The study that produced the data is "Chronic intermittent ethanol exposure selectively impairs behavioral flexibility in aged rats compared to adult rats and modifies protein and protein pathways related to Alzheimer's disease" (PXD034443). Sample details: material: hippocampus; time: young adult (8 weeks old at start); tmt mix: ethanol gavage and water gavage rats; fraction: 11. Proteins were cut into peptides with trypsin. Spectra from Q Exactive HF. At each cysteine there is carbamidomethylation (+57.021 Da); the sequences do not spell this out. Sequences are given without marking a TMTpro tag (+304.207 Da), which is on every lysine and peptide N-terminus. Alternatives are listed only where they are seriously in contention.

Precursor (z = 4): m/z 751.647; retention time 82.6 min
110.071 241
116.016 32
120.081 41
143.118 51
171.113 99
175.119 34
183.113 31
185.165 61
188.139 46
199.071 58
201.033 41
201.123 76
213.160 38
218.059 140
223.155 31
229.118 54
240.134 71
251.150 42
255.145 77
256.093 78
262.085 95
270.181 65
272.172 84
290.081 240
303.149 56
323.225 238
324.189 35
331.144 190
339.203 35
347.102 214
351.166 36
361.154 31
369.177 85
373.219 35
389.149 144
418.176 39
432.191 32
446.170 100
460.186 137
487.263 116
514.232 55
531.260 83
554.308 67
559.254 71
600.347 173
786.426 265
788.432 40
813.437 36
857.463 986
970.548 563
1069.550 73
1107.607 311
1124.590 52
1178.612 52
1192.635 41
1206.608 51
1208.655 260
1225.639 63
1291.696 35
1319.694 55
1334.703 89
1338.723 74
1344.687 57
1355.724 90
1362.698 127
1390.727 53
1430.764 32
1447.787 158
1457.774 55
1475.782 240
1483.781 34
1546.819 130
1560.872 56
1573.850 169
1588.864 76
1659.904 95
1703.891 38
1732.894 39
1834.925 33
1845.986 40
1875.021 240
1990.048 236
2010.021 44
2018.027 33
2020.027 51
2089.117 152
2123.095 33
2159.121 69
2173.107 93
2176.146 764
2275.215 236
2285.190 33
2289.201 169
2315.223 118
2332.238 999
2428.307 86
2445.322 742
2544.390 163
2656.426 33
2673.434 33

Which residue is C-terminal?
R (arginine).

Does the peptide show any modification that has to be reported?
No, there is none to report.

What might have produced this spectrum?
LGCEVLGVSVDSQFTHLAWINTPR
Match confidence: 99%

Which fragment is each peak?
[(857.463, "y7+"), (970.548, "y8+"), (1107.607, "y9+"), (786.426, "y6+"), (1208.655, "y10+"), (110.071, "imm. H"), (347.102, "int GCE"), (600.347, "y5+"), (389.149, "int CEV"), (487.263, "y4+"), (446.170, "int GCEV"), (1355.724, "y11+"), (272.172, "y2+"), (255.145, "y2-NH3+"), (554.308, "y9++"), (270.181, "int VLG"), (2010.021, "y18-H2O+"), (120.081, "imm. F"), (373.219, "y3+"), (1483.781, "y12+"), (175.119, "y1+"), (2123.095, "y19-H2O+")]